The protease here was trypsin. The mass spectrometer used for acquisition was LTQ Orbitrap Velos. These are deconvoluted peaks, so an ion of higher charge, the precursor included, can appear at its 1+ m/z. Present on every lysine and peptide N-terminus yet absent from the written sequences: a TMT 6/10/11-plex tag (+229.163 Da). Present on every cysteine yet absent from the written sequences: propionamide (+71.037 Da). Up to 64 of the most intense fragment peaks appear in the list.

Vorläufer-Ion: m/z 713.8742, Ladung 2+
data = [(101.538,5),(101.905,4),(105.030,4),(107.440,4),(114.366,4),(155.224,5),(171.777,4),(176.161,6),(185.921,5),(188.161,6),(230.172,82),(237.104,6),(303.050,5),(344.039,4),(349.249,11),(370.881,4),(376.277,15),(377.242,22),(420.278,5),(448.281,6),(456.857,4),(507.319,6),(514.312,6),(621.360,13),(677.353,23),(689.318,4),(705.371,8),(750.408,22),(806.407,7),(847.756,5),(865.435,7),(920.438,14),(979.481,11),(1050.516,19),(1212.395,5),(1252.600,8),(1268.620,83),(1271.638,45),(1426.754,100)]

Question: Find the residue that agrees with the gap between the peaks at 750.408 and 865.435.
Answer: They sit 115.027 apart, and that matches aspartate (D) (residue mass 115.027).

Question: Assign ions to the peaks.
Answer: 376.28 is y1 +K, 507.32 is y2 +M, 621.36 is y3 +N, 750.41 is y4 +E, 865.44 is y5 +D, 979.48 is y6 +N, 1050.52 is y7 +A, 377.24 is b1 +F, 448.28 is b2 +A, 677.35 is b4 +ND, 920.44 is b6 +EN, 349.25 is a1, 420.28 is a2, 705.37 is parent-NH3++, 1426.75 is parent, 230.17 is cleaved tag

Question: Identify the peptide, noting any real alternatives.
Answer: FANDENMK
Assignment confidence: 99%
Also possible: -